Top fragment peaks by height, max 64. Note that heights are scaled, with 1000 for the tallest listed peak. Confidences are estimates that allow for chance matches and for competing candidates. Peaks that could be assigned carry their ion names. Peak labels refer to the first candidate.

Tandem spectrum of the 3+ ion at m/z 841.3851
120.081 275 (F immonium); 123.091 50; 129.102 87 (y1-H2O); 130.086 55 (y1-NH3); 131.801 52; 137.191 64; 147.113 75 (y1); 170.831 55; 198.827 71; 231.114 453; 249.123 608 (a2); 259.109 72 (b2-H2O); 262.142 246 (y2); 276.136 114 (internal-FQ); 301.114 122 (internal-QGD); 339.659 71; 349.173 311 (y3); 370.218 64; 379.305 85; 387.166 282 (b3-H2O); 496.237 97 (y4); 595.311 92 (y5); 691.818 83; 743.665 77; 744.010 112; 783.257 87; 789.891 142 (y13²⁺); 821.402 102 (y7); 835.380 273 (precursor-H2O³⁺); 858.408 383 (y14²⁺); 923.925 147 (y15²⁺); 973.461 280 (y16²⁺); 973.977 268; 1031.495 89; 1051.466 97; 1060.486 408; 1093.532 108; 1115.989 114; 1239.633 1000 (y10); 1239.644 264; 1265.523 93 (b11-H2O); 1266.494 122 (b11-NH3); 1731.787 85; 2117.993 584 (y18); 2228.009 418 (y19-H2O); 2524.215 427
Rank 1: EFQGDVMHSHDYRVPEVFSDK
Estimated confidence: 99%
PTMs: none
Formula: C111H160N30O36S
Precursor error: +0.1 ppm
Matched intensity: 65%
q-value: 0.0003
Protein match: Flavin-containing monooxygenase (LOC113494838, A0A7E5VLR0)
Measured neutral mass: 2521.133 Da
Order not shown by the fragments: E1-Q3, G4-D5, S9-D11, Y12-V14, P15-E16

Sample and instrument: The study covers Spodoptera frugiperda and Trichoplusia ni. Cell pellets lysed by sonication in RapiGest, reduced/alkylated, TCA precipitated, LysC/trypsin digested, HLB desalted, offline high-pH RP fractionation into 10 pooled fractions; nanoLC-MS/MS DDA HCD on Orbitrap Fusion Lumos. The sample: strain: High Five; material: cells; extract: tryptic peptides, high pH reversed-phase prefractionated; method: MaxQuant Andromeda peak list, HCD FTMS. Proteins were subjected to digestion with trypsin. Note that fragments of known charge are reported as if singly charged.